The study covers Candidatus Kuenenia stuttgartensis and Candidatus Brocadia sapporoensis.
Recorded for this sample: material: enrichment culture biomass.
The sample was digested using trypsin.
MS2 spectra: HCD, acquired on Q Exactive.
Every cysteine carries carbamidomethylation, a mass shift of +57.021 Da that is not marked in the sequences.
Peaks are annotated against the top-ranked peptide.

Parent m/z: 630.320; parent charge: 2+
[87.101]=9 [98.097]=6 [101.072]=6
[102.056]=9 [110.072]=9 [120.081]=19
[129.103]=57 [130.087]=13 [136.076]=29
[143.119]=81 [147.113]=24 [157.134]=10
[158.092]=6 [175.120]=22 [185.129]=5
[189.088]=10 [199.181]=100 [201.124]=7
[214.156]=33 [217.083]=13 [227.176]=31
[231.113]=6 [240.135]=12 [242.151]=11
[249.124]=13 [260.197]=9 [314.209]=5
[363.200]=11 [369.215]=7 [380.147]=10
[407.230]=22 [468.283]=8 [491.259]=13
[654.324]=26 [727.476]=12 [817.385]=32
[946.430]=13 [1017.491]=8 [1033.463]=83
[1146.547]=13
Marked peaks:
y1 +R	175.120
y3 +ST	363.200
y4 +Q	491.259
y5 +Y	654.324
y6 +Y	817.385
y7 +E	946.430
y8 +S	1033.463
y9 +L	1146.547
b2 +IL	227.176
b3 +S	314.209
y1-NH3	158.092
a2	199.181
internal ST	189.088
internal LS	201.124
internal SE	217.083
internal SEY	380.147
imm Q	101.072
imm E	102.056
imm Y	136.076
Proposed sequence: ILSEYYQSTR
Confidence: very strong
Formula: C56H86N14O19; Theoretical neutral mass: 1258.6194 Da; Intensity explained: 54%; Bonds covered: 8 of 9; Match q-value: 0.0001; Protein: Sulfate adenylyltransferase (sat, Q1Q354); Residues: 380-389; Stretches of unproven order: S8-T9